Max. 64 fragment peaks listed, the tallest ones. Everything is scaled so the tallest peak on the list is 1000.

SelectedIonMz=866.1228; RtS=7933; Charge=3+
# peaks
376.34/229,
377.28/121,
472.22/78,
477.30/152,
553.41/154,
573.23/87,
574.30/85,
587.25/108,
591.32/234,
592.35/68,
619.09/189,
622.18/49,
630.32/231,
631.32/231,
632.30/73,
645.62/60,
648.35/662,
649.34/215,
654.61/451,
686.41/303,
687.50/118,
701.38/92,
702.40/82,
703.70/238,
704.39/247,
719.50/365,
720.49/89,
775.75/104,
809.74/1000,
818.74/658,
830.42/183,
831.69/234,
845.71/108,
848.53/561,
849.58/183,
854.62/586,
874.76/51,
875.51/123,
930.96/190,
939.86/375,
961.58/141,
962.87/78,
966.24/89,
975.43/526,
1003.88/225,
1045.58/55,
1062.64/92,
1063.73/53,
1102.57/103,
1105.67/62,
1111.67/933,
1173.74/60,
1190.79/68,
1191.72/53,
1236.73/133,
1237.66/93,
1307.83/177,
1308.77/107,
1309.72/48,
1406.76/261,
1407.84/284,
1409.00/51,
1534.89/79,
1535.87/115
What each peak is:
y1 376.34
y2 477.30
b8^2+ 553.41
y3 591.32
y3 isotope 592.35
b9^2+ 619.09
y4 648.35
y4 isotope 649.34
b10^2+ 654.61
b4 686.41
b4 isotope 687.50
y5-H2O 701.38
y5 719.50
y5 isotope 720.49
b13-H2O^2+ 809.74
b13^2+ 818.74
y6-H2O 830.42
y6 848.53
y6 isotope 849.58
b15^2+ 939.86
y7 961.58
b16-H2O^2+ 966.24
b16^2+ 975.43
b17^2+ 1003.88
y8-NH3 1045.58
y8 1062.64
y8 isotope 1063.73
b8 1105.67
y9-NH3 1173.74
y9 1190.79
y9 isotope 1191.72
b9 1236.73
b9 isotope 1237.66
b10 1307.83
b10 isotope 1308.77
b11 1406.76
b11 isotope 1407.84
b12 1534.89
Likeliest peptide: [+229.1629]-FPLVSC[+57.0215]DGMAVQTIEAGNTK[+229.1629]
Certainty: confident
Modified residues: a TMT 6/10/11-plex tag on the N-terminus, carbamidomethylation on C6 and a TMT 6/10/11-plex tag on K20
Calculated mass: 2595.3442 Da
Mass error: +0.9 ppm
Intensity explained: 67%
Bond coverage: 13 of 19
Observed mass: 2595.347 Da

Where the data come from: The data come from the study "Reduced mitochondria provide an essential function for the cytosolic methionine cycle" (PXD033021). Sample origin: Paratrimastix pyriformis. Recorded for this sample: material: cells; tmt channels: differential centrifugation subcellular fractions (LOPIT). Proteolysis was carried out with trypsin. Fragmentation: CID; instrument: Orbitrap Fusion. Fragment masses are of low resolution, good to about 0.5 m/z.